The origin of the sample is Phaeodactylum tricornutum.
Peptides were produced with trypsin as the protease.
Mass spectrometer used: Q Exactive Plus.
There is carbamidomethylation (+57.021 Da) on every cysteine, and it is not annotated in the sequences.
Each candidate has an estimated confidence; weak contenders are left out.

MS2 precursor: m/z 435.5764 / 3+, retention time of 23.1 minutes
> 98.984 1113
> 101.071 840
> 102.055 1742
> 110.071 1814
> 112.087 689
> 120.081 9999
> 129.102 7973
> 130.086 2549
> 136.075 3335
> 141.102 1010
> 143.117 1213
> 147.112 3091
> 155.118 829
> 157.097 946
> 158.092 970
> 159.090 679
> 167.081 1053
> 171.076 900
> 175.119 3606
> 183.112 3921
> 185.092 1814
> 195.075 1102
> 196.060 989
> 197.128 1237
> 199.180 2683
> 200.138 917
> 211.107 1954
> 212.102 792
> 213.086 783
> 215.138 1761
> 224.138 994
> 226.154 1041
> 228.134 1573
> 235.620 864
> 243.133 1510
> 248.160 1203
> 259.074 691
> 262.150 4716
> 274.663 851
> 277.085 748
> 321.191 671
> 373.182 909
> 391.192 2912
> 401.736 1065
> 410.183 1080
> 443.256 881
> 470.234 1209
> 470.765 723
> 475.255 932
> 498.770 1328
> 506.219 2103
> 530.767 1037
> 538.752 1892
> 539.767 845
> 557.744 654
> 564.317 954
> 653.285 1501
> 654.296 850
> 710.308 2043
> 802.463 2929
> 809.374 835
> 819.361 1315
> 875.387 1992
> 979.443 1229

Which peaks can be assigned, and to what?
mz,ion
147.112,y(1) +K
248.160,y(2) +T
802.463,y(7)
401.736,y(7)^2
475.255,y(8)^2 +M[+15.9949]
129.102,y(1)-18
130.086,y(1)-17
443.256,y(8)-64^2
530.767,y(9)-18^2
199.180,a(2)
102.055,Imm-E

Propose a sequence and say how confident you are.
LLEM[+15.9949]PKESLTK - almost certain